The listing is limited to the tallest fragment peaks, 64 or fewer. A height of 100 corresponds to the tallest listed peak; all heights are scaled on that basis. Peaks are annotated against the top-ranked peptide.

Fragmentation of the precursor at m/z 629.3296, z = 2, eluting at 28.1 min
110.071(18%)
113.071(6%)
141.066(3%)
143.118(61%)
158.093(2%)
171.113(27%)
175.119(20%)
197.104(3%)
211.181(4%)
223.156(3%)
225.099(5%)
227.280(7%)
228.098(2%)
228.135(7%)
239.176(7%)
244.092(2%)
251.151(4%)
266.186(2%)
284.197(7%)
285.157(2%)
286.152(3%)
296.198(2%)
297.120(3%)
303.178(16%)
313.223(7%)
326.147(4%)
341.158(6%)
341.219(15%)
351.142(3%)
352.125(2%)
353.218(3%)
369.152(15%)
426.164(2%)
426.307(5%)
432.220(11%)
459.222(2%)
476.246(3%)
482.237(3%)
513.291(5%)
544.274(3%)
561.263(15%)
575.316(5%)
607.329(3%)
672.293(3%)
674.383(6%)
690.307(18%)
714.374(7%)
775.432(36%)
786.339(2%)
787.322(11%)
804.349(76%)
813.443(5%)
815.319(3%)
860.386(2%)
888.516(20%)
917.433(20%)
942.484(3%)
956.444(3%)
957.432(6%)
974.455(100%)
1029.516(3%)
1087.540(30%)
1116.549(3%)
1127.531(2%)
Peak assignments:
y1	175.119
y2	303.178
y3	432.220
y4	561.263
y5	690.307
y6	804.349
y7	917.433
y7++	459.222
y8	974.455
y9	1087.540
y9++	544.274
b2	171.113
b3	284.197
b4	341.219
y1-NH3	158.093
y2-NH3	286.152
y5-H2O	672.293
y6-H2O	786.339
y6-NH3	787.322
y8-H2O	956.444
y8-NH3	957.432
b3-H2O	266.186
a2	143.118
a4	313.223
IN internal	228.135
NE internal	244.092
GIN internal	285.157
Proposed sequence: GILGINEEEQR
Confidence: very strong
Mods: none
Mass error: +6.8 ppm
Share of listed intensity explained: 68%
Precursor neutral mass: 1256.645 Da
Order taken from the database: G1-I2

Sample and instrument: Digestion: trypsin. Fragmentation = HCD.